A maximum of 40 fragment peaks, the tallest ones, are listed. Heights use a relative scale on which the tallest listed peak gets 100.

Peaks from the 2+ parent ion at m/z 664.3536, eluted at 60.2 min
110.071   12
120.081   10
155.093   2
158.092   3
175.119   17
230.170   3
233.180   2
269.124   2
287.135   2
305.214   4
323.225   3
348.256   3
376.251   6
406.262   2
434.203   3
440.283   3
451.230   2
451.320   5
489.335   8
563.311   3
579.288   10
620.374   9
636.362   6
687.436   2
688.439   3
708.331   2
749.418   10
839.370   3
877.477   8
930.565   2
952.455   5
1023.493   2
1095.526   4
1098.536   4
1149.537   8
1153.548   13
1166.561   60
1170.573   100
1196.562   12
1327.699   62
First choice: [+304.2071]-ALMEQFER (firm, 99%)
Chemical formula: C52[13C]7H95N13[15N]2O17S
Calculated monoisotopic mass: 1326.6927 Da
Explained intensity: 40%
Bonds covered: 6 of 7
Protein match: Threonine synthase-like 2 (Thnsl2, Q5M7T9)
Protein positions: 339-346
Taxon: Rattus norvegicus
What each peak is:
  120.081 imm F
  158.092 y1-NH3+
  175.119 y1+
  287.135 y2-NH3+
  305.214 tag ion
  348.256 a1+
  376.251 b1+
  434.203 y3-NH3+
  451.230 y3+
  489.335 b2+
  579.288 y4+
  620.374 b3+
  708.331 y5+
  749.418 b4+
  839.370 y6+
  877.477 b5+
  952.455 y7+
  1327.699 precursor+

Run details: The sample was prepared from Rattus norvegicus. Recorded for this sample: material: hippocampus; time: aged (70 weeks old at start); tmt mix: ethanol gavage and water gavage rats; fraction: 24. Cleavage enzyme: trypsin. Data acquired on Q Exactive HF.